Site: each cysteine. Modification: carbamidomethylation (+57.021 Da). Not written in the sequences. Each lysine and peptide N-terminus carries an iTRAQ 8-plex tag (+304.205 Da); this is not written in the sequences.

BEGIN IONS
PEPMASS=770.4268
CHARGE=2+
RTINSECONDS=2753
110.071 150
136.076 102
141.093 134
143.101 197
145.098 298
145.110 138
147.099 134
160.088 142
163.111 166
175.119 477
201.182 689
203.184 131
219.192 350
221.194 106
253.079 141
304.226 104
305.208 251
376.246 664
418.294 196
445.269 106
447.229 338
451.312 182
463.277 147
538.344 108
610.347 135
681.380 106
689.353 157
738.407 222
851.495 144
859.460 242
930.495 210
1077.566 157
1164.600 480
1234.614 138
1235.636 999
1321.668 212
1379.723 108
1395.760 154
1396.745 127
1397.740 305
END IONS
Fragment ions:
y1 +R: 175.119
y5: 447.229
y7 +LE: 689.353
y9 +GI: 859.460
y10 +A: 930.495
y11 +F: 1077.566
y12 +S: 1164.600
b1 +A: 376.246
b2 +S: 463.277
b3 +F: 610.347
b4 +A: 681.380
b5 +G: 738.407
b6 +I: 851.495
b2-H2O: 445.269
Rank 1: ASFAGILEAGGSR
Confidence: firm, 99%
PTMs: only the fixed ones; Calculated monoisotopic mass: 1538.8360 Da; Taxon: Penaeus vannamei; Precursor neutral mass: 1538.839 Da; Peptide ends: one end was not made by the enzyme

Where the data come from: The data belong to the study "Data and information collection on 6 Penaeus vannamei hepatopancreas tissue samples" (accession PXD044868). The sample comes from Penaeus vannamei. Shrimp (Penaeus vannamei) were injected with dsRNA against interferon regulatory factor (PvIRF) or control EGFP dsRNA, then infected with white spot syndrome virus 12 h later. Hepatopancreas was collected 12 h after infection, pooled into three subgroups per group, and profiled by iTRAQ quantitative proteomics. Recorded for this sample: material: hepatopancreas; treatment: white spot syndrome virus infection; time: 12 h post infection. Digestion was done with trypsin. Instrument | Q Exactive HF.